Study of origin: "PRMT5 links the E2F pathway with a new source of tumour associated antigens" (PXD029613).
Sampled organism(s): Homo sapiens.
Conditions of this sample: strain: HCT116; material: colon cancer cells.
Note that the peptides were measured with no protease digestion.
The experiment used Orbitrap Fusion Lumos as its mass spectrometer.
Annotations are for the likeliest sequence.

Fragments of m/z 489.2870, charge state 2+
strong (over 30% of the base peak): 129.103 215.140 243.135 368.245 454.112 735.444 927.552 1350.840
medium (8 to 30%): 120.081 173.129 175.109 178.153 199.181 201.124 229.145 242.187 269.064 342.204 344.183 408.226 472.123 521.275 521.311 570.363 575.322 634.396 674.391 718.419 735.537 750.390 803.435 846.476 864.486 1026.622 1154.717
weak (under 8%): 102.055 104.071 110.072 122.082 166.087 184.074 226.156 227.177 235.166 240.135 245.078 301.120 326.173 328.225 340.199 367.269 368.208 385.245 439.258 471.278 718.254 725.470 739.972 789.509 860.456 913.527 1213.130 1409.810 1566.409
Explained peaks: y1 +F = 166.087; y3 +KN = 408.226; y4 +I = 521.311; y5 +L = 634.396; y6 +T = 735.444; y7 +E = 864.486; b2 +IE = 243.135; b3 +T = 344.183; y6-NH3 = 718.419; y7-H2O = 846.476; b3-H2O = 326.173; b4-H2O = 439.258; a2 = 215.140; int(TLI) = 328.225; imm(E) = 102.055; imm(F) = 120.081
First choice: IETLIKNF
P(correct): 0.99
PTMs: none; Bonds covered: 6 of 7; Organism: Homo sapiens; Measured neutral mass: 976.559 Da; Order taken from the database: K6-N7